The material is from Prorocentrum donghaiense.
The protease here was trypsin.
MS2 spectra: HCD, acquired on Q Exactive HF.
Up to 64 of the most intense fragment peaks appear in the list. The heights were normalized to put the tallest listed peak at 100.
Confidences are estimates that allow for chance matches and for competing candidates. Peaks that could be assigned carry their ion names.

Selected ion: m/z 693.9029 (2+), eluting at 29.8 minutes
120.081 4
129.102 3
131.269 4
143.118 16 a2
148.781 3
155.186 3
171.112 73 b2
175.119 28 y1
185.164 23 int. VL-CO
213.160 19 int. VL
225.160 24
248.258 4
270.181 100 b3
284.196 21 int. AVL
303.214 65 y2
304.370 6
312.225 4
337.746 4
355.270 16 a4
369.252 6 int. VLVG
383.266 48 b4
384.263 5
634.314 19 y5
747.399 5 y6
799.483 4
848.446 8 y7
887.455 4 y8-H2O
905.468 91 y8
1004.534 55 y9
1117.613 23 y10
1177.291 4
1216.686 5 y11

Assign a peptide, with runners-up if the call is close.
#1 VAVLVGTITDDKR (very high)

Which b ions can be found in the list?
b2, b3 and b4.

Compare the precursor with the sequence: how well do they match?
Theory gives m/z 693.9012; the error is then +2.5 ppm.

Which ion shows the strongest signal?
m/z 270.181 is identified as b3, representing the first 3 residues (VAV), charge 1+.